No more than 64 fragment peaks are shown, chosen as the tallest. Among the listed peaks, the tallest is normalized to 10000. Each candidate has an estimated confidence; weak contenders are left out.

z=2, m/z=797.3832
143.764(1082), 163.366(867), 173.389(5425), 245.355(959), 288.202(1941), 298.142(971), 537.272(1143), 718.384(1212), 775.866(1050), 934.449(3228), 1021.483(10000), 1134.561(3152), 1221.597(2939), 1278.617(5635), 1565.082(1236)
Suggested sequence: DSLGSLSTDDVTDLR
Conf.: 0.99
Chemical formula: C64H108N18O29
Error: -0.7 ppm
Intensity explained: 71%
Cleavages seen: 7 of 14
From protein: DNA integrity scanning protein DisA (disA, A0A0D8FUP1)
Residues: 253-267
Measured neutral mass: 1592.752 Da
Stretches of unproven order: D1-L3, T8-D9, D10-D13, L14-R15
Peak annotations:
143.764(1082) ?, 163.366(867) ?, 173.389(5425) ?, 245.355(959) ?, 288.202(1941) y2, 298.142(971) b3-H2O, 537.272(1143) ?, 718.384(1212) y6, 775.866(1050) ?, 934.449(3228) y8, 1021.483(10000) y9, 1134.561(3152) y10, 1221.597(2939) y11, 1278.617(5635) y12, 1565.082(1236) ?

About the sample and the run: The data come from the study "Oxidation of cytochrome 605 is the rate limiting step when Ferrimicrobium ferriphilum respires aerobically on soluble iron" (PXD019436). The analysed material came from Ferrimicrobium acidiphilum DSM 19497. Sample details: run type: fraction series; strain: DSM 19497; material: cells; fraction: basic reverse phase fraction 05. Digestion of the proteins employed trypsin. Instrument = Orbitrap Fusion; fragmentation = HCD.